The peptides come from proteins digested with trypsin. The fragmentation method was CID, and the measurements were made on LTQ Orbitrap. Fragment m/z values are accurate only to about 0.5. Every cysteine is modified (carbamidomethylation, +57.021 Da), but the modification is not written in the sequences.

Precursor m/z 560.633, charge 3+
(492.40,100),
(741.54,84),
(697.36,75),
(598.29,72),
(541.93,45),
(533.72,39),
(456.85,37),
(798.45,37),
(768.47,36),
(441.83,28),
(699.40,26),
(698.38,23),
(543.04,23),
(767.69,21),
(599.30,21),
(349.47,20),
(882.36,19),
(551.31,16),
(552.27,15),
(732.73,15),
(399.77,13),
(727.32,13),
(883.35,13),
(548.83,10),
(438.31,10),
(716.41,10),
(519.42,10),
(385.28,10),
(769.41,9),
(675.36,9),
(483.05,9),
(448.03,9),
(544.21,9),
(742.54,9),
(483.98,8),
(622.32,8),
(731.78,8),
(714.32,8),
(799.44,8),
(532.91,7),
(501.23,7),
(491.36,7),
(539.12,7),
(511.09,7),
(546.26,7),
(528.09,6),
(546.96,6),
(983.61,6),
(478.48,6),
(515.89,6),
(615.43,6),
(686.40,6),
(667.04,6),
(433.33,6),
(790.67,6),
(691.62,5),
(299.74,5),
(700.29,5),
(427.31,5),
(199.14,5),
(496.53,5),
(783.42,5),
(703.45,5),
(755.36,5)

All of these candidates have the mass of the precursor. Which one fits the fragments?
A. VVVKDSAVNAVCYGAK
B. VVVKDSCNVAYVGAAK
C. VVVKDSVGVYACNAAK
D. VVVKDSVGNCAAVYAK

A

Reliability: very strong
Peak assignments: 199.14 (b2), 299.74 (y5(2+)), 399.77 (b8(2+)), 438.31 (y4), 441.83 (y8(2+)), 456.85 (b9(2+)), 491.36 (y9(2+)), 492.40 (b10(2+)), 532.91 (b11-H2O(2+)), 541.93 (b11(2+)), 598.29 (y5), 599.30 (y5 isotope), 697.36 (y6), 698.38 (y6 isotope), 699.40 (b7), 700.29 (b7 isotope), 703.45 (b13(2+)), 741.54 (y14(2+)), 767.69 (b15(2+)), 768.47 (y7), 769.41 (y7 isotope), 798.45 (b8), 799.44 (b8 isotope), 882.36 (y8), 883.35 (y8 isotope), 983.61 (b10)